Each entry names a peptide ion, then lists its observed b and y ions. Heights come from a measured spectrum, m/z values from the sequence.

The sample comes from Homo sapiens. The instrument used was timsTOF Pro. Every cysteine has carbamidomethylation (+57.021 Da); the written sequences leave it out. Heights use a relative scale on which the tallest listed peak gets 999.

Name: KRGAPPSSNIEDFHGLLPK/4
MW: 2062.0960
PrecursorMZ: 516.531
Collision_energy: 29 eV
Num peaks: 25
244.166 330 y2
255.661 417 b5²⁺
285.203 242 b2
342.225 407 b3
357.250 247 y3
391.219 461 b8²⁺
406.245 490 y7²⁺
413.262 912 b4
448.241 684 b9²⁺
463.758 393 y8²⁺
504.783 451 b10²⁺
510.315 194 b5
527.355 359 y5
528.280 412 y9²⁺
584.822 402 y10²⁺
641.843 262 y11²⁺
664.414 999 y6
685.359 325 y12²⁺
694.399 441 b7
728.875 393 y13²⁺
781.432 44 b8
797.392 97 b15²⁺
811.482 330 y7
895.474 402 b9
926.509 412 y8

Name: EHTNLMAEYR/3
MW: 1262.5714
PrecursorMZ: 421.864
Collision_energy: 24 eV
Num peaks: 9
267.109 221 b2
298.145 272 b5²⁺
338.182 295 y2
368.156 260 b3
467.225 480 y3
482.199 237 b4
538.262 999 y4
595.283 282 b5
669.302 208 y5

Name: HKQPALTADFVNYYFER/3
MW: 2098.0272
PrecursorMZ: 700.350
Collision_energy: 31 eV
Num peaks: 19
394.220 314 b3
424.243 546 b8²⁺
451.230 360 y3
481.756 999 b9²⁺
555.291 523 b10²⁺
562.310 819 b5
569.272 546 y8²⁺
614.293 256 y4
661.846 465 b12²⁺
675.394 366 b6
777.357 337 y5
847.478 325 b8
891.400 395 y6
962.505 134 b9
990.468 697 y7
1109.574 581 b10
1252.563 296 y9
1322.685 273 b12
1323.600 296 y10